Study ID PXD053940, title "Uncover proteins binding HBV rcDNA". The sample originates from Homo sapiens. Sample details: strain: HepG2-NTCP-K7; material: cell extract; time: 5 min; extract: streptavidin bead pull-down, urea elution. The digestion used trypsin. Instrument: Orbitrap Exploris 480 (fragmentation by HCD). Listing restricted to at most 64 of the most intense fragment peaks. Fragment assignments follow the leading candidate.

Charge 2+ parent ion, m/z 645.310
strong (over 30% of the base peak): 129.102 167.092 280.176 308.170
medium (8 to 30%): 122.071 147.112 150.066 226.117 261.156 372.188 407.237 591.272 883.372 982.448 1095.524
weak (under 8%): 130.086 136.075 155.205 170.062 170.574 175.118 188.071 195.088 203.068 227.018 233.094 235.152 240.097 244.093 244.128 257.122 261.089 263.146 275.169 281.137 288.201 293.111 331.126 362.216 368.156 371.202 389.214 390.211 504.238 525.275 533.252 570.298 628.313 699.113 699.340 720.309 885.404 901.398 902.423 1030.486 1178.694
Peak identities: 147.11 -> y1 +K, 261.16 -> y2 +N, 389.21 -> y3 +Q, 504.24 -> y4 +D, 591.27 -> y5 +S, 720.31 -> y6 +E, 883.37 -> y7 +Y, 982.45 -> y8 +V, 1095.52 -> y9 +L, 195.09 -> b1 +(+57.02)-H, 308.17 -> b2 +L, 407.24 -> b3 +V, 570.30 -> b4 +Y, 699.34 -> b5 +E, 901.40 -> b7 +SD, 129.10 -> y1-H2O, 130.09 -> y1-NH3, 244.13 -> y2-NH3, 371.20 -> y3-H2O, 372.19 -> y3-NH3, 167.09 -> a1, 280.18 -> a2, 244.09 -> int(DQ), 293.11 -> int(YE), 331.13 -> int(SDQ), 136.08 -> Imm-Y
Top candidate: (+57.02)-HLVYESDQNK (leaning) / H(+57.02)LVYESDQNK (doubtful)
Protein's organism: Homo sapiens